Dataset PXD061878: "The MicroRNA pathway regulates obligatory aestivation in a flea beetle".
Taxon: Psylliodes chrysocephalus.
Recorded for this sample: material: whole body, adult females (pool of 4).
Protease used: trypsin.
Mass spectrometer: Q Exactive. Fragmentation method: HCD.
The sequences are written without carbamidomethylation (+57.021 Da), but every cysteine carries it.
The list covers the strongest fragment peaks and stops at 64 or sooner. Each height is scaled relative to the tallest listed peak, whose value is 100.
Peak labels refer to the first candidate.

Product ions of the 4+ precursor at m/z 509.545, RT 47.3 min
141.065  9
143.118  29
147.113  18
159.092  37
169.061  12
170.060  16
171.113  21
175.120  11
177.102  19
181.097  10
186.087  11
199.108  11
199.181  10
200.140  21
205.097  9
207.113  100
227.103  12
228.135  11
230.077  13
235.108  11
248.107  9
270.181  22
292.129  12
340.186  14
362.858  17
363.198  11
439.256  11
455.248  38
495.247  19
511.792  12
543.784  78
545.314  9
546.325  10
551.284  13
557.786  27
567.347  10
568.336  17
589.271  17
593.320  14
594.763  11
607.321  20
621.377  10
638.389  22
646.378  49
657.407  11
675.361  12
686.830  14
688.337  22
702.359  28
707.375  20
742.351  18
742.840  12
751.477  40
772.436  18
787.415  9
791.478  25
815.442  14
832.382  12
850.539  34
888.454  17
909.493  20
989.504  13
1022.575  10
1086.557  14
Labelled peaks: a2 = 143.118, y1 = 147.113, b2 = 171.113, int PEI = 340.186, y10^3 = 362.858, int PEIV = 439.256, y10^2 = 543.784, y5 = 551.284, y11^2 = 593.320, int PTTVHA = 607.321, b6 = 638.389, y6 = 688.337, b7 = 751.477, y7 = 787.415, b8 = 850.539, y8 = 888.454, y9 = 989.504, y10 = 1086.557
Candidate peptides:
1) GIIKPEIVVPTTVHAAFDK (firm, 99%)
Molecular formula: C95H155N23O26
Intensity explained: 33%
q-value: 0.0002
Protein: sphinganine-1-phosphate aldolase (PSYICH_LOCUS7187, A0A9P0CQL3)
Residues whose order the peaks leave open: G1-I2, I3-E6, A15-D18